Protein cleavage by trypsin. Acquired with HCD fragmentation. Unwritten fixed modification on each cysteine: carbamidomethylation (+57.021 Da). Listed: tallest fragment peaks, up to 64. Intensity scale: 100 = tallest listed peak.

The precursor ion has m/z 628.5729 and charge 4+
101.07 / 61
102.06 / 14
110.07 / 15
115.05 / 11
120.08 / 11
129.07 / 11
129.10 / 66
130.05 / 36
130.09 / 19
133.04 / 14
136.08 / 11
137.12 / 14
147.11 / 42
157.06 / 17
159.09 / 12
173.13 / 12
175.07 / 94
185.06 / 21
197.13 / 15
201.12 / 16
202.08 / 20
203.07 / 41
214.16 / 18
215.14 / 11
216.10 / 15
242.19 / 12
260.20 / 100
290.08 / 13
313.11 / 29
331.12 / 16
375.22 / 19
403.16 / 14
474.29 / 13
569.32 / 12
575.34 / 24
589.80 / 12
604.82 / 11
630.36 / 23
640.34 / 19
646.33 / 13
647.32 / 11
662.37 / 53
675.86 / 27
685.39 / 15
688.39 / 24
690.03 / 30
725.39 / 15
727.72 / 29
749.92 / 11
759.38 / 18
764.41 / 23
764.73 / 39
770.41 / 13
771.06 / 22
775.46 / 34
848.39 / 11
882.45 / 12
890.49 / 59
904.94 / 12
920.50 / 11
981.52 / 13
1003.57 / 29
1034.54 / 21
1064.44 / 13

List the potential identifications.
DSQICELKYDKQIDLSTVDLK
Posterior probability: 0.99
Also possible: none

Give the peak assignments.
101.07 imm Q | 102.06 imm E | 129.10 y1-H2O | 130.09 y1-NH3 | 133.04 imm C(cam) | 136.08 imm Y | 147.11 y1 | 173.13 int. LS-CO | 175.07 a2 | 185.06 b2-H2O | 201.12 int. LS | 203.07 b2 | 216.10 int. SQ | 242.19 y2-H2O | 260.20 y2 | 290.08 int. CE | 313.11 b3-H2O | 331.12 b3 | 375.22 y3 | 403.16 int. ICE | 474.29 y4 | 575.34 y5 | 662.37 y6 | 690.03 y17^3+ | 727.72 y18^3+ | 770.41 y19^3+ | 775.46 y7 | 890.49 y8 | 1003.57 y9 | 1034.54 y17^2+

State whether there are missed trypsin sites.
The number of missed sites is 2: after K8 and K11.